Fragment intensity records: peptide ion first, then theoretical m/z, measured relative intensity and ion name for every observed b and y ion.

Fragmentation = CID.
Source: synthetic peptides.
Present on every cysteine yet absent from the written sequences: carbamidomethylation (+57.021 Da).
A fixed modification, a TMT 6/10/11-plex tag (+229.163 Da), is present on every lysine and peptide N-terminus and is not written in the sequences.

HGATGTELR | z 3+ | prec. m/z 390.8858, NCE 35
175.119 : 11 (y1+);
184.118 : 13 (b1++);
212.629 : 26 (b2++);
248.147 : 100 (b3++);
259.650 : 7 (y4++);
288.203 : 76 (y2+);
298.671 : 53 (b4++);
327.182 : 22 (b5++);
338.685 : 23 (y6++);
367.229 : 34 (b1+);
374.203 : 16 (y7++);
377.706 : 29 (b6++);
417.246 : 22 (y3+);
424.251 : 27 (b2+);
442.227 : 54 (b7++);
495.288 : 51 (b3+);
498.769 : 5 (b8++);
518.293 : 29 (y4+);
575.315 : 70 (y5+);
596.335 : 8 (b4+);
653.357 : 5 (b5+);
676.362 : 40 (y6+);
747.400 : 1 (y7+);
804.421 : 2 (y8+)

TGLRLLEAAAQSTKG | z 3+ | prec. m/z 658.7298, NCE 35
329.216 : 10 (b4++);
331.218 : 2 (b1+);
385.758 : 4 (b5++);
388.239 : 2 (b2+);
410.740 : 1 (y6++);
433.297 : 25 (y2+);
442.300 : 9 (b6++);
481.777 : 1 (y8++);
501.323 : 9 (b3+);
506.821 : 61 (b7++);
534.345 : 36 (y3+);
542.340 : 27 (b8++);
546.298 : 4 (y9++);
577.858 : 41 (b9++);
602.840 : 3 (y10++);
613.377 : 63 (b10++);
621.377 : 100 (y4+);
677.406 : 61 (b11++);
720.922 : 24 (b12++);
737.433 : 4 (y12++);
749.435 : 33 (y5+);
770.509 : 3 (b5+);
771.446 : 9 (b13++);
793.975 : 2 (y13++);
820.473 : 28 (y6+);
822.486 : 16 (y14++);
883.593 : 5 (b6+);
891.510 : 17 (y7+);
962.547 : 19 (y8+);
1012.635 : 8 (b7+);
1083.672 : 6 (b8+);
1091.589 : 3 (y9+);
1154.709 : 8 (b9+);
1204.673 : 2 (y10+);
1225.747 : 9 (b10+);
1317.758 : 2 (y11+);
1353.805 : 4 (b11+);
1541.885 : 1 (b13+)

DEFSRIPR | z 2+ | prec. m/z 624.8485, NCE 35
175.119 : 3 (y1+);
271.182 : 8 (y4++);
272.172 : 21 (y2+);
345.197 : 61 (b1+);
385.256 : 24 (y3+);
388.232 : 8 (y6++);
432.724 : 13 (b5++);
452.754 : 82 (y7++);
474.240 : 26 (b2+);
489.266 : 21 (b6++);
537.793 : 100 (b7++);
541.357 : 8 (y4+);
708.340 : 5 (b4+);
775.457 : 26 (y6+);
864.441 : 21 (b5+);
904.500 : 50 (y7+);
977.525 : 16 (b6+);
1074.578 : 37 (b7+)

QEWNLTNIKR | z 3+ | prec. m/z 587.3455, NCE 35
175.119 : 8 (y1+);
266.692 : 2 (y2++);
323.234 : 10 (y3++);
358.229 : 34 (b1+);
380.256 : 8 (y4++);
430.779 : 10 (y5++);
487.271 : 78 (b2+);
532.377 : 8 (y2+);
544.343 : 22 (y7++);
637.383 : 100 (y8++);
645.461 : 6 (y3+);
673.351 : 22 (b3+);
701.904 : 34 (y9++);
759.504 : 10 (y4+);
787.394 : 54 (b4+);
793.459 : 86 (b9++);
860.552 : 10 (y5+);
900.478 : 18 (b5+);
973.636 : 4 (y6+);
1001.525 : 6 (b6+);
1087.678 : 4 (y7+);
1115.568 : 6 (b7+);
1228.652 : 4 (b8+)

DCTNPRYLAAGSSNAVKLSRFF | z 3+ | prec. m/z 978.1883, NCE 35
345.197 : 26 (b1+);
469.256 : 9 (y3+);
487.240 : 17 (b6++);
505.228 : 4 (b2+);
513.819 : 9 (y6++);
556.288 : 17 (y4+);
563.353 : 9 (y7++);
568.771 : 9 (b7++);
598.871 : 9 (y8++);
606.275 : 9 (b3+);
625.313 : 9 (b8++);
655.893 : 9 (y9++);
660.832 : 22 (b9++);
669.372 : 17 (y5+);
696.351 : 9 (b10++);
699.409 : 9 (y10++);
720.318 : 65 (b4+);
724.861 : 17 (b11++);
742.925 : 9 (y11++);
768.377 : 17 (b12++);
771.435 : 30 (y12++);
806.954 : 17 (y13++);
811.893 : 26 (b13++);
817.371 : 43 (b5+);
842.473 : 22 (y14++);
868.915 : 100 (b14++);
899.015 : 26 (y15++);
904.433 : 74 (b15++);
953.968 : 30 (b16++);
980.546 : 4 (y16++);
1026.630 : 30 (y6+);
1058.597 : 4 (y17++);
1107.123 : 65 (y18++);
1125.698 : 26 (y7+);
1132.597 : 43 (b17++);
1136.536 : 13 (b7+);
1164.145 : 13 (y19++);
1189.139 : 17 (b18++);
1196.735 : 22 (y8+);
1214.669 : 26 (y20++);
1232.655 : 26 (b19++);
1249.620 : 9 (b8+);
1294.684 : 83 (y21++);
1310.778 : 13 (y9+);
1320.657 : 4 (b9+);
1391.694 : 9 (b10+);
1397.810 : 9 (y10+);
1484.842 : 9 (y11+);
1541.864 : 13 (y12+);
1612.901 : 13 (y13+);
1683.938 : 9 (y14+);
1797.022 : 9 (y15+);
1960.085 : 4 (y16+)

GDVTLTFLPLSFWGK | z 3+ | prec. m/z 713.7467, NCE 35
310.192 : 2 (y3++);
376.276 : 100 (y1+);
383.726 : 3 (y4++);
427.242 : 4 (y5++);
433.297 : 51 (y2+);
483.784 : 15 (y6++);
501.287 : 86 (b3+);
532.311 : 22 (y7++);
588.853 : 6 (y8++);
602.335 : 5 (b4+);
619.377 : 43 (y3+);
662.387 : 12 (y9++);
766.445 : 10 (y4+);
816.466 : 5 (b6+);
853.477 : 21 (y5+);
869.511 : 7 (y13++);
963.535 : 12 (b7+);
966.561 : 2 (y6+);
1063.614 : 14 (y7+);
1076.619 : 28 (b8+);
1173.672 : 1 (b9+);
1286.756 : 1 (b10+);
1520.856 : 2 (b12+)